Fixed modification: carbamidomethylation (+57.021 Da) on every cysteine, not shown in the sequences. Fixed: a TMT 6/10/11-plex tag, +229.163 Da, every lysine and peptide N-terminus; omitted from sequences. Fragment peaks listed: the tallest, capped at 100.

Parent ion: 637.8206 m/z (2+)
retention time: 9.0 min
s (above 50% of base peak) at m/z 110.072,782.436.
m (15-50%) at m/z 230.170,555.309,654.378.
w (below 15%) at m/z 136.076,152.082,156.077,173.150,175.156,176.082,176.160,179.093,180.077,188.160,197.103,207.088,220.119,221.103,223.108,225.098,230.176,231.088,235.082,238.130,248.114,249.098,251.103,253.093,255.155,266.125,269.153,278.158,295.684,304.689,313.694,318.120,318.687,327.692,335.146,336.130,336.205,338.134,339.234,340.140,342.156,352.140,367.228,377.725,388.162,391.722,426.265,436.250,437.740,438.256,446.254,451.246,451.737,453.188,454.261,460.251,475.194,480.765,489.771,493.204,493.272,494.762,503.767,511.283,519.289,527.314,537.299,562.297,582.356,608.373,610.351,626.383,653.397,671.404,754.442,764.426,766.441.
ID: HSTVQHSYS (confidence 0.98)
Modifications: only the fixed ones; Molecular formula: C52[13C]4H84N15[15N]O18; Precursor error: +1.0 ppm; Protein match: Desmoglein-2 (DSG2, Q14126); Position in protein: 1110-1118; Protein's organism: Homo sapiens; Order not shown by the fragments: Y8-S9
Interpreted peaks: 110.072 imm H; 782.436 b5; 654.378 b4; 555.309 b3; 230.170 tag ion; 225.098 int. HS; 367.228 b1; 537.299 b3-H2O; 454.261 b2; 626.383 a4; 754.442 a5; 207.088 int. HS-H2O; 136.076 imm Y; 494.762 b7-H2O^2+; 391.722 b5^2+; 339.234 a1; 460.251 b6^2+; 475.194 y4-H2O; 527.314 a3; 764.426 b5-H2O; 503.767 b7^2+; 251.103 y2-H2O; 266.125 int. QH; 318.687 b4-H2O^2+; 493.204 y4; 436.250 b2-H2O; 197.103 int. HS-CO; 451.246 b6-H2O^2+; 426.265 a2; 327.692 b4^2+; 388.162 int. HSY; 338.134 y3-H2O; 451.737 b6-NH3^2+; 238.130 int. QH-CO

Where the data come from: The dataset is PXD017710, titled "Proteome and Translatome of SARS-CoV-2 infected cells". Sample organism: Homo sapiens. The peptides result from digestion with trypsin. Data were collected with HCD fragmentation on Q Exactive HF.